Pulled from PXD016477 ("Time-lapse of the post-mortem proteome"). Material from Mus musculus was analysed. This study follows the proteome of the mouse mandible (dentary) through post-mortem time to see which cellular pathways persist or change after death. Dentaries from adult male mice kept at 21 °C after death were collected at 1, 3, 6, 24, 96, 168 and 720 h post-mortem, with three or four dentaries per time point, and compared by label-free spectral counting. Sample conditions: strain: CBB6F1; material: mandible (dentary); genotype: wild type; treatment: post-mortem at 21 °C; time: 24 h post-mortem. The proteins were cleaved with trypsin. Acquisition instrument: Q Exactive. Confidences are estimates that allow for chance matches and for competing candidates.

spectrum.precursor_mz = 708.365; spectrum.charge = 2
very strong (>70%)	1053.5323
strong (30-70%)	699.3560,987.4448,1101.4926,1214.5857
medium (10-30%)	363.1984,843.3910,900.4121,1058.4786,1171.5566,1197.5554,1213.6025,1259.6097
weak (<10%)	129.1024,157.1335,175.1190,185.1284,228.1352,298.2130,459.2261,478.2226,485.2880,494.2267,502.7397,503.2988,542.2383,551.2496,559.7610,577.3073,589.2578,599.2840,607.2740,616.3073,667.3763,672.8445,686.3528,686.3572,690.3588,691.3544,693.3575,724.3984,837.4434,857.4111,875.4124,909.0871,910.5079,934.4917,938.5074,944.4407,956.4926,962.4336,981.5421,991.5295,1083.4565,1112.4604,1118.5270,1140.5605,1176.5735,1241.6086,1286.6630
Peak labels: 175.1190 y1, 363.1984 y3, 478.2226 y4, 607.2740 y5, 459.2261 y8++, 502.7397 y9++, 1118.5270 y10, 559.7610 y10++, 616.3073 y11++, 672.8445 y12++, 185.1284 b2, 298.2130 b3, 938.5074 b9, 1053.5323 b10, 1140.5605 b11, 1241.6086 b12, 589.2578 y5-H2O, 843.3910 y7-NH3, 900.4121 y8-NH3, 987.4448 y9-NH3, 494.2267 y9-NH3++, 1101.4926 y10-NH3, 551.2496 y10-NH3++, 1213.6025 y11-H2O, 1214.5857 y11-NH3, 157.1335 a2, 910.5079 a9, 699.3560 p-H2O++, 228.1352 int. IN
Suggested sequence: AIINSGPREDSTR [99%]
Elemental formula: C57H98N20O22
Monoisotopic mass: 1414.7165 Da
Intensity explained: 73%
Cleavages seen: 10 of 12
Source protein: Small ribosomal subunit protein uS7 (Rps5, P97461)
Protein positions: 115-127
Organism: Mus musculus
Peptide ends: one end was not made by the enzyme